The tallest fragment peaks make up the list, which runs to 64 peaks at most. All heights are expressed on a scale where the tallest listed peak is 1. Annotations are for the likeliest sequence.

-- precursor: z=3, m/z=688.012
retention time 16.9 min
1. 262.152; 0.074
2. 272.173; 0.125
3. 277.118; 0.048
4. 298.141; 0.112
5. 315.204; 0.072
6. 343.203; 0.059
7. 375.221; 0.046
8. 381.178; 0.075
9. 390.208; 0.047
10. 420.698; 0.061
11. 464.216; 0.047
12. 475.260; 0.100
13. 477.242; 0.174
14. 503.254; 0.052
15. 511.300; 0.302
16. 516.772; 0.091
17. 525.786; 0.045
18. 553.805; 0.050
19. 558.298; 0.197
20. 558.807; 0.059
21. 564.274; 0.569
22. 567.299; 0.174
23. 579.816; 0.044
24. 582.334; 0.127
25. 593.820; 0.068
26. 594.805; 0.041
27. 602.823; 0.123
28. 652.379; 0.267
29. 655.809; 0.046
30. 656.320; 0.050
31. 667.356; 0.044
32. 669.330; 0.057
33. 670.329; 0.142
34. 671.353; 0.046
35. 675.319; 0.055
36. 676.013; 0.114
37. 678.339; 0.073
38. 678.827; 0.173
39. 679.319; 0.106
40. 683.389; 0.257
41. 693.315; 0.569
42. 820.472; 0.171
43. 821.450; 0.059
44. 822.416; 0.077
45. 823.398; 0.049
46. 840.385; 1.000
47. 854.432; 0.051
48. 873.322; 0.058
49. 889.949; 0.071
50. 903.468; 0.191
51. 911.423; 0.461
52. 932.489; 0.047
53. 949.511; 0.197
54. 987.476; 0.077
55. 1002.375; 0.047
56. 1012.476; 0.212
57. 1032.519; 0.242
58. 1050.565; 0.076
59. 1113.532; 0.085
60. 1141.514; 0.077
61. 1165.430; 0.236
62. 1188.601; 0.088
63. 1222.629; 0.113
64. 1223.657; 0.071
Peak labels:
y2+	262.152
internal FE	277.118
internal PAE	298.141
b8++	375.221
y3+	390.208
y7++	420.698
b10++	475.260
y4+	477.242
b11-H2O++	516.772
b11++	525.786
y5+	564.274
b12-H2O++	567.299
b13-H2O++	602.823
b7+	652.379
y6-H2O+	675.319
y6+	693.315
b9+	820.472
y7+	840.385
y8+	911.423
b10-NH3+	932.489
b10+	949.511
y9+	1012.476
b11+	1050.565
y10+	1113.532
b13+	1222.629
First choice: KLGQGPAPAETTAFESSQSR
Confidence: 99%
Formula: C87H140N26O32
Calculated monoisotopic mass: 2061.0127 Da
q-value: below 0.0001
Source protein: Polyketide synthase type I (MXAN_3620, Q1D6B6)
Residues: 1476-1495
Species: Myxococcus xanthus
Observed mass: 2061.014 Da
Order not fixed by the main ion series: K1-A7, S19-R20

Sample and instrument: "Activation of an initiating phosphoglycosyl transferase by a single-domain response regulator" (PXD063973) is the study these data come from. Species: Myxococcus xanthus DK 1622. Conditions of this sample: strain: DK1622 background; material: cells. The peptides come from proteins digested with trypsin. Spectra from Orbitrap Exploris 480, fragmentation method HCD.